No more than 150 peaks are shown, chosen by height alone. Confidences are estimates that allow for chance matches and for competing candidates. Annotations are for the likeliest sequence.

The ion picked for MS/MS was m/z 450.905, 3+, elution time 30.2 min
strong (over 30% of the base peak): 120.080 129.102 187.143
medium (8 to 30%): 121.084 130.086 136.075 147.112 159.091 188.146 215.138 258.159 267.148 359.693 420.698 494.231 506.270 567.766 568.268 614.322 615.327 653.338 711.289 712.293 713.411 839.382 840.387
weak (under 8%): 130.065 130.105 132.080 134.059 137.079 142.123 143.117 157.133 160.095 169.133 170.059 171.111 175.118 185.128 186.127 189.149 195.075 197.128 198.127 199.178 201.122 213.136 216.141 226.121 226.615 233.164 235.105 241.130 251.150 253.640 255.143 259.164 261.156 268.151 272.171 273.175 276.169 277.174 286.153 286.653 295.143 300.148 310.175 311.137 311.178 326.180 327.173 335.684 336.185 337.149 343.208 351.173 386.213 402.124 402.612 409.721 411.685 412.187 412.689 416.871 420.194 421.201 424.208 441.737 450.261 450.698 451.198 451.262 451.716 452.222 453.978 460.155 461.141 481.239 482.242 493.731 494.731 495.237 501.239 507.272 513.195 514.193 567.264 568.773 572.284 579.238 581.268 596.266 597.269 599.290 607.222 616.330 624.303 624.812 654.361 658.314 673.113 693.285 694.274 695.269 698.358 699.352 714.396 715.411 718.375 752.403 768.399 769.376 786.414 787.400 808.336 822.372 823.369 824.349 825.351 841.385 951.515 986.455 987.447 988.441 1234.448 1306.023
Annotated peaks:
y1 +R: 175.118
y2 +P: 272.171
y3 +A: 343.208
y4 +Y: 506.270
y4^2: 253.640
y5 +F: 653.338
y5^2: 327.173
y6 +V: 752.403
b4^2: 226.615
b5 +F: 599.290
b5^2: 300.148
b6 +V: 698.358
y2-NH3: 255.143
y3-NH3: 326.180
y9-NH3^2: 567.766
internal VFYA: 481.239
imm F: 120.080
imm Y: 136.075
imm F iso1: 121.084
imm Y iso1: 137.079
y2 iso1: 273.175
internal VFYA iso1: 482.242
y4 iso1: 507.272
y9-NH3^2 iso1: 568.268
y9-NH3^2 iso2: 568.773
Call: KAHDFVFYAPR
Probability: 99%
Modifications: none
Monoisotopic mass: 1349.6881 Da
Explained intensity: 25%
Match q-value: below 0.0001
From protein: Moesin/ezrin/radixin homolog 1 (erm-1, G5EGU8)
Order not shown by the fragments: K1-D4

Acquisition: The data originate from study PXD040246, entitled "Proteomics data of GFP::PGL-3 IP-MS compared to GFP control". Organism(s): Caenorhabditis elegans. Sample details: material: embryos; treatment: heat stress (26 °C); extract: GFP-Trap immunoprecipitation. Protein digestion was performed with trypsin. The spectra come from Orbitrap Exploris 480, and fragmentation was by HCD.